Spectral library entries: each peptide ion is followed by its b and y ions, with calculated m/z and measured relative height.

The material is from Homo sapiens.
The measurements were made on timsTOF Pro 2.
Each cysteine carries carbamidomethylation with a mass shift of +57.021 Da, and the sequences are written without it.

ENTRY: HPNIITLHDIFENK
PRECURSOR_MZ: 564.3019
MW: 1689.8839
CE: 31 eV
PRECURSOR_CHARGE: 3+
m/z (Th)   int (%)    ion
--------------------------------
261.156    89         y2
338.692    48         b6^2
349.162    56         b3
390.198    54         y3
451.722    94         y7^2
462.246    50         b4
521.277    100        b9^2
537.267    77         y4
558.788    89         y9^2
575.330    46         b5
577.819    74         b10^2
615.330    67         y10^2
650.351    12         y5
651.354    80         b11^2
671.872    30         y11^2
676.378    42         b6
715.875    52         b12^2
765.378    40         y6
777.420    47         y13^2
789.462    53         b7
902.437    7          y7
1015.521   18         y8
1041.548   45         b9
1116.568   39         y9
1229.652   36         y10
1342.737   51         y11

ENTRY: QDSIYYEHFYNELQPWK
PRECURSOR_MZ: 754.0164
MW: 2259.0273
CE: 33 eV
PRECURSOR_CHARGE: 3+
m/z (Th)   int (%)    ion
--------------------------------
430.245    52         y3
800.430    31         y6
827.388    59         y12^2
908.920    100        y13^2
914.473    47         y7
965.462    66         y14^2
1008.978   49         y15^2
1066.492   12         y16^2
1077.536   37         y8
1224.605   56         y9

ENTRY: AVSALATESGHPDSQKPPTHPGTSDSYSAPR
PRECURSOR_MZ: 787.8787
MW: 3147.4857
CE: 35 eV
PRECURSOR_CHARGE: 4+
m/z (Th)   int (%)    ion
--------------------------------
569.262    87         y11^2
593.304    45         y5
680.336    55         y6
785.368    64         y15^2
956.961    100        y18^2
1024.506   46         b11
1063.001   51         y20^2
1137.517   38         y11
1236.585   6          b13
1274.576   53         y12

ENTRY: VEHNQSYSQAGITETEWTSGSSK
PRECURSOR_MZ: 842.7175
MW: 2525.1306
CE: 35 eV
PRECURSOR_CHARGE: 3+
m/z (Th)   int (%)    ion
--------------------------------
321.177    40         y3
348.159    29         b6^2
366.177    23         b3
378.198    21         y4
465.230    27         y5
480.220    37         b4
491.727    24         y9^2
537.236    29         b9^2
566.278    13         y6
572.755    39         b10^2
601.265    100        b11^2
606.773    38         y11^2
608.279    18         b5
657.807    29         b12^2
663.315    53         y12^2
691.825    25         y13^2
695.311    16         b6
708.331    24         b13^2
752.357    45         y7
772.852    37         b14^2
791.373    25         y15^2
823.376    36         b15^2
834.889    45         y16^2
858.374    40         b7
881.400    27         y8
887.898    16         b16^2
945.406    19         b8
980.937    16         b17^2
982.448    33         y9
1031.461   21         b18^2
1073.465   26         b9
1103.488   8          b20^2
1111.490   23         y10
1144.502   29         b10
1201.523   26         b11
1212.538   24         y11
1314.607   2          b12
1325.622   12         y12
1382.643   17         y13
1453.681   16         y14

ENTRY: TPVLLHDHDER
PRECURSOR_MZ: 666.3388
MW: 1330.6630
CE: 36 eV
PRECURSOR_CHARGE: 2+
m/z (Th)   int (%)    ion
--------------------------------
298.176    19         b3
304.162    21         y2
411.260    49         b4
419.188    37         y3
524.344    24         b5
556.247    42         y4
661.403    12         b6
671.274    31         y5
776.430    15         b7
808.333    100        y6
913.489    10         b8
921.417    23         y7
1028.516   21         b9
1034.501   5          y8
1133.570   11         y9
1230.623   9          y10

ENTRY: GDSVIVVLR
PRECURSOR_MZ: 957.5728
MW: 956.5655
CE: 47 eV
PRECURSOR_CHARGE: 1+
m/z (Th)   int (%)    ion
--------------------------------
359.156    64         b4
472.240    100        b5
486.340    53         y4
571.309    86         b6
599.424    64         y5
670.377    55         b7
783.461    54         b8
785.524    58         y7

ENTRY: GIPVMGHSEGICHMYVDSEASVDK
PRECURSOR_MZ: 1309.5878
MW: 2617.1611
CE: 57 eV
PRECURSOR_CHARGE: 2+
m/z (Th)   int (%)    ion
--------------------------------
448.240    90         y4
519.277    40         y5
555.296    59         b6
735.352    100        y7
779.387    61         b8
850.379    53         y8
1078.535   56         b11
1112.511   85         y10
1243.551   39         y11

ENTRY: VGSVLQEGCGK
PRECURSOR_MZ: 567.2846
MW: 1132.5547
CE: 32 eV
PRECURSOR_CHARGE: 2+
m/z (Th)   int (%)    ion
--------------------------------
343.198    22         b4
364.165    13         y3
421.186    34         y4
456.282    21         b5
550.229    56         y5
678.288    45         y6
791.372    100        y7
890.440    21         y8
977.472    31         y9
1034.494   29         y10

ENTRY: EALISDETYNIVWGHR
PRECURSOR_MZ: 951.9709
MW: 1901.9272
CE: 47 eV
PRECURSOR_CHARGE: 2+
m/z (Th)   int (%)    ion
--------------------------------
314.171    45         b3
369.199    54         y3
555.279    62         y4
629.314    72         b6
654.347    45         y5
767.431    99         y6
859.404    32         b8
881.474    50         y7
1044.537   100        y8
1145.585   43         y9
1249.595   69         b11
1274.628   57         y10
1476.687   27         y12

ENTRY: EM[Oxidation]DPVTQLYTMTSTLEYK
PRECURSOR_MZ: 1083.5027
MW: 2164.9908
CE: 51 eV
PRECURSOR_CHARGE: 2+
m/z (Th)   int (%)    ion
--------------------------------
439.219    43         y3
489.165    99         b4
653.350    39         y5
689.281    100        b6
740.383    78         y6
930.424    53         b8
972.471    40         y8
1073.518   44         y9
1236.582   17         y10
1349.666   86         y11
1578.772   66         y13

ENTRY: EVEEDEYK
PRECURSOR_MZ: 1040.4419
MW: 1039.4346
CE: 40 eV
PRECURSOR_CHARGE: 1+
m/z (Th)   int (%)    ion
--------------------------------
554.246    100        y4
683.288    67         y5
731.273    84         b6
812.331    56         y6
894.336    39         b7

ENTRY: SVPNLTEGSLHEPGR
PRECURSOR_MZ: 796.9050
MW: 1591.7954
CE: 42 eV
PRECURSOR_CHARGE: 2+
m/z (Th)   int (%)    ion
--------------------------------
329.193    22         y3
458.236    100        y4
595.295    19         y5
708.379    51         y6
795.411    94         y7
798.399    14         b8
852.432    73         y8
981.475    33         y9
1082.522   57         y10
1309.650   6          y12
1406.702   15         y13

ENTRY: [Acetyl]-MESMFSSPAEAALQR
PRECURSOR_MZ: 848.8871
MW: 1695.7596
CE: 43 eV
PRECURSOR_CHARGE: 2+
m/z (Th)   int (%)    ion
--------------------------------
303.101    29         b2
303.178    40         y2
390.133    51         b3
487.299    19         y4
521.173    10         b4
558.336    29         y5
668.242    13         b5
687.378    28         y6
755.274    13         b6
758.416    31         y7
855.468    100        y8
942.500    10         y9
1029.532   42         y10
1176.601   32         y11

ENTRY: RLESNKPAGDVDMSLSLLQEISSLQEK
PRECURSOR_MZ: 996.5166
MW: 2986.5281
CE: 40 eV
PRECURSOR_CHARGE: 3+
m/z (Th)   int (%)    ion
--------------------------------
486.267    24         b4
534.775    100        b10^2
600.310    16         b5
604.330    19         y5
641.823    33         b12^2
691.362    32         y6
707.343    31         b13^2
728.405    26         b6
750.859    30         b14^2
804.446    33         y7
807.401    20         b15^2
850.917    17         b16^2
907.459    37         b17^2
933.489    8          y8
964.001    33         b18^2
1061.547   21         y9
1092.552   42         b20^2
1130.573   13         y21^2
1167.612   13         b11
1174.631   37         y10
1236.126   35         b23^2
1374.747   17         y12